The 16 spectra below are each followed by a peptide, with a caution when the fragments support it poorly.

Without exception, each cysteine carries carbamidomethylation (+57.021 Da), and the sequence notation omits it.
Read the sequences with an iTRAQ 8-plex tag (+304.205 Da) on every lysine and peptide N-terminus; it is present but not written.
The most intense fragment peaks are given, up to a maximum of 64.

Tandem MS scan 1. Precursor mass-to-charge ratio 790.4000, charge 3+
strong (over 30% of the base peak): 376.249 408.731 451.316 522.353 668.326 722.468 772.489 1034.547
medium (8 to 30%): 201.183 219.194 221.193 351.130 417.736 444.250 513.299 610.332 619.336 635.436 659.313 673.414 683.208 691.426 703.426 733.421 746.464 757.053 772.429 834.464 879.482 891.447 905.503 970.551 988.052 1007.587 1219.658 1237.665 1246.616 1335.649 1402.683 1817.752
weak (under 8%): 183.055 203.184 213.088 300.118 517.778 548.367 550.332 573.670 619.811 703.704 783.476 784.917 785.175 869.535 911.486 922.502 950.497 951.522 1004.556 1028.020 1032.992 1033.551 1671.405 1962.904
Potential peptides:
1) APM(ox)LTAEPDSS(ph)FSLAK | weak, 50%
2) APM(ox)LTAEPDS(ph)SFSLAK | weak, 45%
The peaks do not settle the modification site.
Fragment assignments for the first candidate:
1034.547 → b7
522.353 → y2
668.326 → y9^2
722.468 → y4
451.316 → y1
376.249 → b1
635.436 → y3
905.503 → b6
970.551 → b7-64
1335.649 → y9
1237.665 → y9-98
834.464 → b5
619.336 → y9-98^2
733.421 → b4
1246.616 → b9
1402.683 → b11-98
659.313 → int(PM(ox)LTAE)
513.299 → y7-98^2
300.118 → int(PDS)
869.535 → y5
213.088 → int(PD)

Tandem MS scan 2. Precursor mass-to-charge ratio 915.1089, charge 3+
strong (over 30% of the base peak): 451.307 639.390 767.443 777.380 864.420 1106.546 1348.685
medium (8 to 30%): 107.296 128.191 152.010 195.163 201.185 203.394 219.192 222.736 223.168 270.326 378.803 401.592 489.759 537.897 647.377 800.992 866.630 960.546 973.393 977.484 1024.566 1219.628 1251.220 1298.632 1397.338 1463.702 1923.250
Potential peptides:
1) DELDSLELEDSASS(ph)TGASTK | weak, 40%
2) DELDSLELEDSAS(ph)STGASTK | very weak, 35%
3) DELDSLELEDSASST(ph)GASTK | very weak, 15%
4) DELDSLELEDS(ph)ASSTGASTK | very weak, 5%
The peaks do not settle the modification site.
Fragment assignments for the first candidate:
1106.546 → b7
777.380 → b4
767.443 → y5
864.420 → b5
639.390 → y3
451.307 → y1
1348.685 → b9
1219.628 → b8
1463.702 → b10
977.484 → b6
1024.566 → y8-98

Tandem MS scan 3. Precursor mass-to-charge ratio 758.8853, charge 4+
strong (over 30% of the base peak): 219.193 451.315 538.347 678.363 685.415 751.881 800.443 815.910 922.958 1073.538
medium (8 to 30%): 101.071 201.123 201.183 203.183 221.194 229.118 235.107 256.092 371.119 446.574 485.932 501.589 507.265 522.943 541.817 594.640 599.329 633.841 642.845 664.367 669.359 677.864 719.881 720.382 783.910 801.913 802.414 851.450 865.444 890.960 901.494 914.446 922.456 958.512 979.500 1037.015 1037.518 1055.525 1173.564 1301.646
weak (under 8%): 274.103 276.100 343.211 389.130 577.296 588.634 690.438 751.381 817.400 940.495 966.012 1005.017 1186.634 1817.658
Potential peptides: unassigned

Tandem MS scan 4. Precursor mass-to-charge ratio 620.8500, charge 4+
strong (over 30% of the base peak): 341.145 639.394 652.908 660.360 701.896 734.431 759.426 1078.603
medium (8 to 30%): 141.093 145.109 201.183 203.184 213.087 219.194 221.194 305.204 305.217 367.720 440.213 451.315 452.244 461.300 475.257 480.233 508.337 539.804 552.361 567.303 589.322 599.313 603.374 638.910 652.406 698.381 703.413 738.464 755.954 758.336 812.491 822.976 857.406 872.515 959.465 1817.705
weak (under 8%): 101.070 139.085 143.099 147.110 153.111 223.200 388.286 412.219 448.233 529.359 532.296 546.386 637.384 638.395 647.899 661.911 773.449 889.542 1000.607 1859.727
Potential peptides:
1) TGS(ph)GAVLKPDQVSTK | weak, 60%
2) T(ph)GSGAVLKPDQVSTK | very weak, 35%
The peaks do not settle the modification site.
Fragment assignments for the first candidate:
652.908 → b8-98^2
639.394 → y3
701.896 → b8^2
341.145 → int(PDQ)
759.426 → b6-98
660.360 → b5-98
1078.603 → y7
552.361 → y2
451.315 → y1
758.336 → b5
812.491 → y9^2
738.464 → y4
589.322 → b4-98
857.406 → b6
822.976 → b11-98^2
213.087 → int(PD)
539.804 → y7^2
755.954 → y8^2
872.515 → b7-98
305.217 → cleaved tag
440.213 → int(PDQV)
532.296 → b3-98
546.386 → int(LK)
101.070 → imm Q
773.449 → int(KPDQ)

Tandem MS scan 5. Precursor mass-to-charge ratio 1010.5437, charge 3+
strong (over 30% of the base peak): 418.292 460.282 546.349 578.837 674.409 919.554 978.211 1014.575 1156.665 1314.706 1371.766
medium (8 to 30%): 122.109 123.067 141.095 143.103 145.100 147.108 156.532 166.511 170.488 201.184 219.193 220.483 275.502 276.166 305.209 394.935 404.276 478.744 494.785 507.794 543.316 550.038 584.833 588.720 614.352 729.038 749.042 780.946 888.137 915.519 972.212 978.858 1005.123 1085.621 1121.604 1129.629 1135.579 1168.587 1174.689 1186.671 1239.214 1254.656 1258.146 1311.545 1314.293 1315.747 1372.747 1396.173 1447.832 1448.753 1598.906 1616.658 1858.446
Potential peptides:
1) IQQPSGVATFNLGSAPAS(ph)PKNTR | very strong, 99%
Precursor error: +4.5 ppm
Fragment assignments:
1156.665 → y8-98
674.409 → b3
418.292 → b1
460.282 → y5^2
546.349 → b2
1371.766 → y11-98
1314.706 → y10-98
578.837 → y8-98^2
919.554 → y5
1014.575 → b7
1129.629 → y20-98^2
305.209 → cleaved tag
1085.621 → b8
1315.747 → b10-18
915.519 → b6
1372.747 → y11-98+i
1186.671 → b9
614.352 → y9-98^2
1254.656 → y8
494.785 → y6-98^2
1598.906 → y13-98
276.166 → y2

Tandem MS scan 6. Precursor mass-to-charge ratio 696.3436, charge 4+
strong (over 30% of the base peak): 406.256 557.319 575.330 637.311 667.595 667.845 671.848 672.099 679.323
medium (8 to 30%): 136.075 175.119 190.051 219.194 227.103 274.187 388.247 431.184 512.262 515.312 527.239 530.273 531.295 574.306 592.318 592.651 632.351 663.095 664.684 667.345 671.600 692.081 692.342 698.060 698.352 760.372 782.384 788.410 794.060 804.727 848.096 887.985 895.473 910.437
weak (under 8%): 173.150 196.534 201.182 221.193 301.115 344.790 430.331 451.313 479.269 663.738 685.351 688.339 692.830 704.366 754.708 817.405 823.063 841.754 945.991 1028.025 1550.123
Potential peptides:
1) TPEYDYS(ph)KSQLNHQEVR | very weak, 35%
2) TPEYDYSKS(ph)QLNHQEVR | very weak, 35%
3) TPEYDY(ph)SKSQLNHQEVR | very weak, 25%
The peaks do not settle the modification site.
Fragment assignments for the first candidate:
672.099 → prec-98^4+i
671.848 → prec-98^4
406.256 → b1
136.075 → imm Y
274.187 → y2
910.437 → b5
632.351 → b3
692.342 → prec-17^4+i
782.384 → y6
895.473 → y7
692.081 → prec-17^4
531.295 → y4
175.119 → y1
794.060 → b14^3
887.985 → y12-98^2
512.262 → y8^2

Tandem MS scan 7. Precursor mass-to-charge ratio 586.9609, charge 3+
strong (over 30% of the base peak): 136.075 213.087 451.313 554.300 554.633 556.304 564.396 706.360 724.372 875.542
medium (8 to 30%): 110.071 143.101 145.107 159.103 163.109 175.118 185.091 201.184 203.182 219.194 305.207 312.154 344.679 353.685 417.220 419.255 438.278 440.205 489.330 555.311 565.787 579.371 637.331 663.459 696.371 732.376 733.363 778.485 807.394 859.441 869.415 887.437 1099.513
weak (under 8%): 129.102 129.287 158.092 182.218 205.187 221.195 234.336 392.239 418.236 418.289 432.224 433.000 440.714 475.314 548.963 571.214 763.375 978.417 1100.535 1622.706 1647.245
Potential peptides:
1) NY(ph)M(ox)ATDVIK | moderate, 80%
2) NYM(ox)AT(ph)DVIK | very weak, 5%
The peaks do not settle the modification site.
Fragment assignments for the first candidate:
451.313 → y1
564.396 → y2
136.075 → imm Y
554.633 → prec-98^3+i
554.300 → prec-98^3
663.459 → y3
778.485 → y4
305.207 → cleaved tag
419.255 → b1

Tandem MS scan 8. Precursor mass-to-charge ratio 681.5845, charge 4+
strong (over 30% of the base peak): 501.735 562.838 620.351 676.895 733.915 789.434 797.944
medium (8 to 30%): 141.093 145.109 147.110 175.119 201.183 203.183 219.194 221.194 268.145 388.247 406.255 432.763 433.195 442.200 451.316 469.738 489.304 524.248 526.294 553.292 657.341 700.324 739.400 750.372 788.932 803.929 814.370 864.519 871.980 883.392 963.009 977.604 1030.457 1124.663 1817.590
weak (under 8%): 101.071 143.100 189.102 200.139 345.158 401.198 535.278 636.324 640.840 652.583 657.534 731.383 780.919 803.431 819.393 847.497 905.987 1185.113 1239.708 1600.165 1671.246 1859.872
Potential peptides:
1) TM(ox)M(ox)NS(ph)FQNLDFIGAKER with an M+1 precursor | very strong, 98%
Fragment assignments:
620.351 → y8^2
733.915 → y10^2
562.838 → y7^2
676.895 → y9^2
797.944 → y11^2
789.434 → y11-17^2
864.519 → y5
432.763 → y5^2
553.292 → b2
814.370 → b4
175.119 → y1
489.304 → y6^2
883.392 → b5-98
750.372 → b4-64
406.255 → b1
1030.457 → b6-98
963.009 → y14-98^2
700.324 → b3
977.604 → y6
788.932 → y11-18^2
1124.663 → y7
905.987 → y13-98^2
101.071 → imm Q
1239.708 → y8
636.324 → b3-64
535.278 → b2-18
847.497 → y5-17

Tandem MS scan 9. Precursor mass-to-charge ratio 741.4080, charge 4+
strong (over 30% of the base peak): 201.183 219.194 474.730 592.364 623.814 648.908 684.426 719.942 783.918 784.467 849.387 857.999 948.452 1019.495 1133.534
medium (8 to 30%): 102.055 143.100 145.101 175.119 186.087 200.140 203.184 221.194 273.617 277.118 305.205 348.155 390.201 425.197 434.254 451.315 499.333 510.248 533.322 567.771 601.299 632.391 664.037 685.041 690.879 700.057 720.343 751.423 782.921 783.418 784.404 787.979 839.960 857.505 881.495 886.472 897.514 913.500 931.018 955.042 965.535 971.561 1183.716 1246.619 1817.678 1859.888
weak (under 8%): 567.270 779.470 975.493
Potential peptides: unidentified

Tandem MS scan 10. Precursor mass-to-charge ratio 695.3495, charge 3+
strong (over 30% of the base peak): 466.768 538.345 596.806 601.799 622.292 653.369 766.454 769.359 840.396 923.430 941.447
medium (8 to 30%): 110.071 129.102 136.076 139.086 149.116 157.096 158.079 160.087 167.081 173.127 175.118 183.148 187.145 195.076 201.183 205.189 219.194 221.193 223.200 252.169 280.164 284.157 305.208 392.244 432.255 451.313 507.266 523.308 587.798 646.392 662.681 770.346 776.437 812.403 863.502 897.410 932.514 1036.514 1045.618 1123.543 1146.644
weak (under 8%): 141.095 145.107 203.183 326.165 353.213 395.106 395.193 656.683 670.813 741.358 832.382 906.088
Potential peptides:
1) SDDFATIS(ph)PIDSK | very strong, 99%
Precursor error: -3.3 ppm
Fragment assignments:
653.369 → y3
622.292 → b3
840.396 → b5
538.345 → y2
769.359 → b4
923.430 → b6-18
766.454 → y4
941.447 → b6
466.768 → y6-98^2
451.313 → y1
1123.543 → b8-98
523.308 → y7-98^2
507.266 → b2
432.255 → y5^2
305.208 → cleaved tag
662.681 → prec-98^3
863.502 → y5
1045.618 → y7-98
1036.514 → b7-18
812.403 → a5
392.244 → b1
1146.644 → y8-98
741.358 → a4
326.165 → int(PID)

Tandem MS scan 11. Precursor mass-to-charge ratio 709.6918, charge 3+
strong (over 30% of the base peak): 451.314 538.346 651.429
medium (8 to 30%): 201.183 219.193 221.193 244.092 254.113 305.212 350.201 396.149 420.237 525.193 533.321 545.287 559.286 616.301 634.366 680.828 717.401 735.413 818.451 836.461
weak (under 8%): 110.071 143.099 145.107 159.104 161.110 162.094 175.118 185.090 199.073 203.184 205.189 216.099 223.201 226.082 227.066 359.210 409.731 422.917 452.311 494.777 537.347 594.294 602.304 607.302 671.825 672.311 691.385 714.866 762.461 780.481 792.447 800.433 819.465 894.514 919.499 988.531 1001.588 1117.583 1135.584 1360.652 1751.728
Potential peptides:
1) DLTTTTS(ph)ENELSK | weak, 60%
2) DLTTTT(ph)SENELSK | very weak, 25%
3) DLTTT(ph)TSENELSK | very weak, 10%
The peaks do not settle the modification site.
Fragment assignments for the first candidate:
538.346 → y2
651.429 → y3
451.314 → y1
420.237 → b1
836.461 → b5
818.451 → b5-18
634.366 → b3
533.321 → b2
735.413 → b4
244.092 → int(EN)
717.401 → b4-18
305.212 → cleaved tag
894.514 → y5
226.082 → int(EN-18)
762.461 → y4-18
919.499 → b6-18
216.099 → int(EN-28)
819.465 → b5-18+i
452.311 → y1+i

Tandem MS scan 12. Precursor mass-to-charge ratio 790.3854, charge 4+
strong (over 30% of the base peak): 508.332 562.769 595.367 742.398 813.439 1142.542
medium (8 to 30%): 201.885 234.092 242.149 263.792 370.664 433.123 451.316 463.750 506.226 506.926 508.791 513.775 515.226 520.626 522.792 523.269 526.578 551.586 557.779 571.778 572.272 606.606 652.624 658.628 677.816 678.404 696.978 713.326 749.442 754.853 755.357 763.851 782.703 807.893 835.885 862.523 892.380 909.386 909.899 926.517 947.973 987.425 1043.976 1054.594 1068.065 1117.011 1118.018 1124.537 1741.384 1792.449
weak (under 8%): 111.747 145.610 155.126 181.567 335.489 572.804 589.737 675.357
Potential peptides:
1) RAQS(ph)DSIPDATSGM(ox)SSLQLAM(ox)SGK | weak, 60%
2) RAQSDS(ph)IPDATSGM(ox)SSLQLAM(ox)SGK | very weak, 35%
The peaks do not settle the modification site.
Fragment assignments for the first candidate:
562.769 → b7-18^2
813.439 → y5
742.398 → y4
595.367 → y3
1142.542 → b7
508.332 → y2
713.326 → b10^2
749.442 → y5-64
926.517 → y6
835.885 → b13^2
987.425 → b16-18^2
1124.537 → b7-18
755.357 → b11-17^2
909.899 → b14^2+i
571.778 → b7^2
678.404 → y4-64
862.523 → y6-64
1054.594 → y7
506.226 → b6-18^2
909.386 → b14^2
763.851 → b11^2
1117.011 → b18^2
572.272 → b7^2+i
1043.976 → b17-18^2
451.316 → y1
677.816 → b9^2
754.853 → b11-18^2
522.792 → b7-98^2
242.149 → int(LQ)
463.750 → y6^2
807.893 → y13-18^2
515.226 → b6^2

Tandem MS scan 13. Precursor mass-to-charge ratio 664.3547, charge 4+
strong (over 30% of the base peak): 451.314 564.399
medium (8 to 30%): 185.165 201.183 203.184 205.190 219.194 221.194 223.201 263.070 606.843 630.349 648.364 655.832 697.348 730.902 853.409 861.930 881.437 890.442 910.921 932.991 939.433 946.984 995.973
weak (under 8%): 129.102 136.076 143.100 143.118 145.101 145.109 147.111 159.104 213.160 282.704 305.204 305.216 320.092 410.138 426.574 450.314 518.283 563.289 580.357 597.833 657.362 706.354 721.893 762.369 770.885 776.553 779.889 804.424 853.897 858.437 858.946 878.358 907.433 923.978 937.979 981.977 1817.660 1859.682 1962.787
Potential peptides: unknown

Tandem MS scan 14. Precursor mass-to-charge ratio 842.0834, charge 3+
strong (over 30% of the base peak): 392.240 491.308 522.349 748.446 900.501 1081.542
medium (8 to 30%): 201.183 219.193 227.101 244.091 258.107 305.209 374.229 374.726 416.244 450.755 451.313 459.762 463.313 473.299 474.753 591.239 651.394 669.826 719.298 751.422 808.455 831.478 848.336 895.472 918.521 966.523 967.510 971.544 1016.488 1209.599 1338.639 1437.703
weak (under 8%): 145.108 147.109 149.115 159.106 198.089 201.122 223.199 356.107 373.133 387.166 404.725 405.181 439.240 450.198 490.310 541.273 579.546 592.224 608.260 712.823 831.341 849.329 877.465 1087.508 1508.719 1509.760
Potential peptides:
1) SVPYGSADQEVAST(ph)PEAK | very strong, 98%
Precursor error: -2.8 ppm
Fragment assignments:
491.308 → b2
748.446 → y4
522.349 → y2
392.240 → b1
1081.542 → b8
451.313 → y1
831.478 → y5-98
1338.639 → b10
416.244 → y5-98^2
966.523 → b7
751.422 → b4
374.726 → y4^2
591.239 → int(PYGSAD)
473.299 → b2-18
651.394 → y3
459.762 → y6-98^2
463.313 → a2
895.472 → b6
227.101 → int(PE)
244.091 → int(DQ)
258.107 → int(QE)
305.209 → cleaved tag
808.455 → b5
1437.703 → b11
918.521 → y6-98
1016.488 → y6
1209.599 → b9
967.510 → b7+i
877.465 → b6-18
373.133 → int(DQE)
1087.508 → y7
1508.719 → b12

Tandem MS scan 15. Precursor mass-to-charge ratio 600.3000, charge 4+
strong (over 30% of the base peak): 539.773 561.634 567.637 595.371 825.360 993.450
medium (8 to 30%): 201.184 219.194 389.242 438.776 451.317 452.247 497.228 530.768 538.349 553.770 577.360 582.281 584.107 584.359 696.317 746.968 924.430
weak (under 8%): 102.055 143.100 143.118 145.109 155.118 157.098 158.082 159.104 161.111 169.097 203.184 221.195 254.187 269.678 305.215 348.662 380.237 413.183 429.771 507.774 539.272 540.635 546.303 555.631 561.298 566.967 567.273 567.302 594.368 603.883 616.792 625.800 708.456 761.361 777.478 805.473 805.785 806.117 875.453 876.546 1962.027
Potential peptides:
1) S(ph)KM(ox)DEEVS(ph)LGSK | very strong, 99%
Precursor error: +1.7 ppm
Fragment assignments:
595.371 → y3
538.349 → y2
451.317 → y1
577.360 → y3-18
389.242 → y5-98^2
438.776 → y6-98^2
777.478 → y5-98
305.215 → cleaved tag
708.456 → y4
102.055 → imm E
875.453 → y5
269.678 → y2^2

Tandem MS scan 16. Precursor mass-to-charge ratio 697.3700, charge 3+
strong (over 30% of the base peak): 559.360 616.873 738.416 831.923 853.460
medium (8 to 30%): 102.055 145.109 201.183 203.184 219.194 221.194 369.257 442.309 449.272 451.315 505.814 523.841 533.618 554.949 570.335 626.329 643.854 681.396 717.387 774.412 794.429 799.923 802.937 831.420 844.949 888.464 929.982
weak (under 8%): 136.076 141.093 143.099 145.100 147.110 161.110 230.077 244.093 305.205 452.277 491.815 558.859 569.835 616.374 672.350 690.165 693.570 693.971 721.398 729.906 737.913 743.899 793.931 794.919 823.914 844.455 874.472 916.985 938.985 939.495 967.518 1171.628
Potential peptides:
1) T(ph)ENEDAYKK | very strong, 99%
Precursor error: +1.0 ppm
Fragment assignments:
738.416 → y7^2
616.873 → y5^2
559.360 → y4^2
802.937 → y8^2
451.315 → y1
523.841 → y3^2
442.309 → y2^2
681.396 → y6^2
794.429 → y8-17^2
102.055 → imm E
793.931 → y8-18^2
136.076 → imm Y
729.906 → y7-17^2
794.919 → y8-17^2+i

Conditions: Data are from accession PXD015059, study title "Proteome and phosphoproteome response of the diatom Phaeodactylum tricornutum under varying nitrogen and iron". The biological source of the sample is Phaeodactylum tricornutum. MS instrument: LTQ Orbitrap Velos.